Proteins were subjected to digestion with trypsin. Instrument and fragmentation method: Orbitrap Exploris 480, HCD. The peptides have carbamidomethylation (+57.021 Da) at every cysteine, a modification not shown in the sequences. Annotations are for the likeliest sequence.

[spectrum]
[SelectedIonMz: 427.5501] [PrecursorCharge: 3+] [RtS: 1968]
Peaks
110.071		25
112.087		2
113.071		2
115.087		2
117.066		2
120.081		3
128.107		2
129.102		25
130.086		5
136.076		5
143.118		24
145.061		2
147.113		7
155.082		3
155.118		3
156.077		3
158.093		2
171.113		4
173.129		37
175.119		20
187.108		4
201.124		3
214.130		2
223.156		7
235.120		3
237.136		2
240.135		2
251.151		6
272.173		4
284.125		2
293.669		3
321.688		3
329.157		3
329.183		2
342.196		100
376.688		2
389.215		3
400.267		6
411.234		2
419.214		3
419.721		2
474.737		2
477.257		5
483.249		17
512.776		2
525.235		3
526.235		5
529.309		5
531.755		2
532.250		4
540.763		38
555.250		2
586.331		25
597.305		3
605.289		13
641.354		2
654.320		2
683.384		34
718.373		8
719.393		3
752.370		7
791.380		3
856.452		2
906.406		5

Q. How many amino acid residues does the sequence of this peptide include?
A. Length: 11 residues.

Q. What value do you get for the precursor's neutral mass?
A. 1279.628 Da; that is (m/z − 1.00728) times 3.

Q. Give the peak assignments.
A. {"175.119": "y(1)", "752.370": "y(6)", "376.688": "y(6)++", "483.249": "y(8)++", "540.763": "y(9)++", "597.305": "y(10)++", "201.124": "b(2)", "158.093": "y(1)-NH3", "474.737": "y(8)-NH3++", "531.755": "y(9)-H2O++", "532.250": "y(9)-NH3++", "173.129": "a(2)", "329.157": "DGR internal", "110.071": "H immonium", "112.087": "R-NH3 immonium"}

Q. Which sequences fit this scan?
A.
- SIDGRPEVHDR, probability 99%

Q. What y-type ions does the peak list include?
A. y1, y6, y8, y9 and y10.